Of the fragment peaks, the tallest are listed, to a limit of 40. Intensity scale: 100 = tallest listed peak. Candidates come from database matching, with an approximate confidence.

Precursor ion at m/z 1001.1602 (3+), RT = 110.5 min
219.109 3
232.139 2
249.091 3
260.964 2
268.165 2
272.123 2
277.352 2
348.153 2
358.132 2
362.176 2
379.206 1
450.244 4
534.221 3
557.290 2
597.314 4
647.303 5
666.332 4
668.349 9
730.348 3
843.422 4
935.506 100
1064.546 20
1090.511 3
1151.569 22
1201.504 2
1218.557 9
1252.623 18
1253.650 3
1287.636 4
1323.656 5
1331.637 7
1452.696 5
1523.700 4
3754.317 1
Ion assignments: 232.139 (y2 +GR); 379.206 (y3 +F); 450.244 (y4 +A); 597.314 (y5 +F); 668.349 (y6 +A); 935.506 (y9 +PGL); 1064.546 (y10 +E); 1151.569 (y11 +S); 1252.623 (y12 +T); 1323.656 (y13 +A); 1452.696 (y14 +E); 249.091 (b2 +M[Oxidation]T); 362.176 (b3 +I); 534.221 (b5 +GD); 647.303 (b6 +I); 1090.511 (b10); 1218.557 (b11 +Q); 1331.637 (b12 +L); 730.348 (b7-H2O); 843.422 (b8-H2O); 268.165 (internal PGL); 272.123 (internal AEA); 348.153 (internal FAE); 358.132 (internal NDQ)
Possible peptides:
#1 M[Oxidation]TIGDITINDQLFAEATSEPGLAFAFGR (99%)
Modified residues: oxidation on M1
Monoisotopic mass: 3000.4539 Da
Mass error: +1.6 ppm
Backbone bonds with an ion: 18 of 27
From protein: Peptidase A1 domain-containing protein (SMACR_03712, A0A8S8ZYK3)
Position in protein: 160-187
Taxon: Sordaria macrospora
Precursor neutral mass: 3000.459 Da

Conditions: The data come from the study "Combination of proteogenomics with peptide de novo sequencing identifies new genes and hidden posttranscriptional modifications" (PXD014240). Sample origin: Sordaria macrospora. Conditions of this sample: strain: R19027 (wild type); genotype: wild type; genome: PRJNA391581; material: mycelium; time: 7 days; medium: BMM liquid medium; method: trypsin digestion, pH 8. Protein cleavage by trypsin.